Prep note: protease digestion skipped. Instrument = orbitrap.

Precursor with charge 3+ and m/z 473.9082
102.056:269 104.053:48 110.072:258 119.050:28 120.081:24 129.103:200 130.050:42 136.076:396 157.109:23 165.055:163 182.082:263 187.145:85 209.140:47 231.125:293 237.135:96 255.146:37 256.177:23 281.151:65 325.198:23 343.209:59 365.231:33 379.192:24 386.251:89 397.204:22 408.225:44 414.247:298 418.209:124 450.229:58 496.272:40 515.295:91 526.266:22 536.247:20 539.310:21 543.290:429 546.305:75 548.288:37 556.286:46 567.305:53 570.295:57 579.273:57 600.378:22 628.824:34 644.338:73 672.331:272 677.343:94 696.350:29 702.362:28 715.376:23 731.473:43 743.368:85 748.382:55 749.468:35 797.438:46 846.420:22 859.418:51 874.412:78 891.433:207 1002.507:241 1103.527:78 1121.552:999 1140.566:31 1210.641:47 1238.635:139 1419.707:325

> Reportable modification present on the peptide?
No, none to report.

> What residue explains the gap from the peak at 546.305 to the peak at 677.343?
That is a gap of 131.038, so it matches methionine (M) (residue mass 131.040).

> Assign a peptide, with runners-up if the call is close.
RVSAEEAMKHVY
P(correct): 99%

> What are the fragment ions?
{"y_1": 182.082, "y_2": 281.151, "y_3": 418.209, "y_4": 546.305, "y_5": 677.343, "y_6": 748.382, "b_2": 256.177, "b_3": 343.209, "b_4": 414.247, "b_5": 543.290, "b_6": 672.331, "b_7": 743.368, "b_8": 874.412, "b_9": 1002.507, "b_11": 1238.635, "y_7-18": 859.418, "b_2-17(2+)": 120.081, "b_3-18": 325.198, "b_5-17": 526.266, "b_10-18": 1121.552, "a_4": 386.251, "a_5": 515.295, "a_6": 644.338, "a_7": 715.376, "a_8": 846.420, "a_11": 1210.641, "parent": 1419.707, "internal HV-28": 209.140, "internal HV": 237.135, "internal KHV": 365.231, "internal MKH": 397.204, "internal MKHV": 496.272, "imm. E": 102.056, "imm. M": 104.053, "imm. H": 110.072, "imm. Y": 136.076}

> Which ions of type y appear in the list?
y1, y2, y3, y4, y5 and y6.

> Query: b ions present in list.
b2, b3, b4, b5, b6, b7, b8, b9 and b11.

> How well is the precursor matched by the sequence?
The calculated m/z comes out at 473.9065, for an error of +3.6 ppm.